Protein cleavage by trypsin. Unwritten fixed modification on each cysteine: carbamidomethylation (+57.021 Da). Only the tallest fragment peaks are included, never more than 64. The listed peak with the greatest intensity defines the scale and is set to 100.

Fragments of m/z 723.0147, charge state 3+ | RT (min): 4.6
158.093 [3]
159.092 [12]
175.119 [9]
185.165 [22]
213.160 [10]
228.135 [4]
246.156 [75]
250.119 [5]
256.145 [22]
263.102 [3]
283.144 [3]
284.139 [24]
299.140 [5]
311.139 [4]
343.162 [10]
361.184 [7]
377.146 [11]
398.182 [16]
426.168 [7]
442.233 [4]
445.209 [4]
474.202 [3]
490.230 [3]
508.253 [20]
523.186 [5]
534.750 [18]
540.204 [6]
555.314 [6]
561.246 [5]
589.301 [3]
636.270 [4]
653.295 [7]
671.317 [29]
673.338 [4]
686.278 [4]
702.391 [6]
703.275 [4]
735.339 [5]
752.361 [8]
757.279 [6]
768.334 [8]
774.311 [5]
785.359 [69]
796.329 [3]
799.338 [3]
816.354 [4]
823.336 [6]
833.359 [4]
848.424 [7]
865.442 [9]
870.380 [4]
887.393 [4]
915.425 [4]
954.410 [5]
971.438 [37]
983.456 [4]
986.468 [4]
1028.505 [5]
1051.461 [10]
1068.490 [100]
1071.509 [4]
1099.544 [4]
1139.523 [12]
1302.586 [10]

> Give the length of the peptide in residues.
Length: 17 residues.

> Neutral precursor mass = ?
2166.022 Da, found by subtracting 1.00728 from the m/z and multiplying the difference by 3.

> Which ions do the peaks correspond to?
158.093  y_1-NH3
159.092  immonium W
175.119  y_1
185.165  a_2
213.160  b_2
228.135  int. IN
246.156  y_2
256.145  int. PW-CO
263.102  int. DF
283.144  int. FY-CO
284.139  int. PW
311.139  int. FY
343.162  int. IND
361.184  y_3
377.146  int. NDF
398.182  int. PWN
426.168  int. DFY
442.233  int. VIND
474.202  int. FYY
490.230  int. INDF
508.253  y_4
534.750  y_8(2+)
555.314  b_5
561.246  int. PWNY
671.317  y_5
702.391  b_6
768.334  y_6-NH3
785.359  y_6
823.336  int. PWNYFD
848.424  b_7-NH3
865.442  b_7
954.410  y_7-NH3
971.438  y_7
1028.505  b_8
1051.461  y_8-NH3
1068.490  y_8
1099.544  b_9
1139.523  y_9
1302.586  y_10

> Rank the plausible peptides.
LVINDFYYAPWNYFDAR (firm)

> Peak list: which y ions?
y1, y2, y3, y4, y5, y6, y7, y8, y9 and y10.